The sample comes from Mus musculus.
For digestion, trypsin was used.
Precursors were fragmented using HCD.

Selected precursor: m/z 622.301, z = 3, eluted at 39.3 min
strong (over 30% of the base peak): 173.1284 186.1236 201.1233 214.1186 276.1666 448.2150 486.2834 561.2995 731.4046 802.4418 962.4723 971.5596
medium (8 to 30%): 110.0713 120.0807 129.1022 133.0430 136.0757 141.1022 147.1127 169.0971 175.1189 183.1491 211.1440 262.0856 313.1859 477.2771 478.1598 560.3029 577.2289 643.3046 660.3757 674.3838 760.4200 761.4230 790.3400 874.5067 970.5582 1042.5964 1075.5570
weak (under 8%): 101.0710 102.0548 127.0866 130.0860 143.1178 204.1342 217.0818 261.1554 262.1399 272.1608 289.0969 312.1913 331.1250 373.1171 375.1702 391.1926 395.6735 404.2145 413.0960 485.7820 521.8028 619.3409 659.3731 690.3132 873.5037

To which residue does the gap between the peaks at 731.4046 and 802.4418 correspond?
The distance between the peaks is 71.0372, which fits the residue mass of alanine (A), 71.0371.

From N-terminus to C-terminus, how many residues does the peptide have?
The peptide is 17 residues long.

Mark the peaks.
175.1189,y1 +R
276.1666,y2 +T
391.1926,y3 +D
448.2150,y4 +G
561.2995,y5 +I
674.3838,y6 +I
731.4046,y7 +G
802.4418,y8 +A
962.4723,y9 +C(+57.02)
1075.5570,y10 +L
214.1186,b2 +NV
313.1859,b3 +V
643.3046,b6 +SEN
790.3400,b7 +M(+15.99)
186.1236,a2
217.0818,int SE
262.0856,int NM(+15.99)
289.0969,int C(+57.02)AG
331.1250,int SEN
375.1702,int NM(+15.99)L
478.1598,int SENM(+15.99)
102.0548,immonium E
133.0430,immonium C(cam)

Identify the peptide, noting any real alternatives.
NVVSENM(+15.99)LC(+57.02)AGIIGDTR - near certain
Apparently also in the isolation window: SLAPLTVGVQEK (2+, m/z 621.36): y1 147.1127, b2 201.1233, b3 272.1608, y3 404.2145, y5 560.3029, y6 659.3731, y7 760.4200, y8 873.5037, y9 970.5582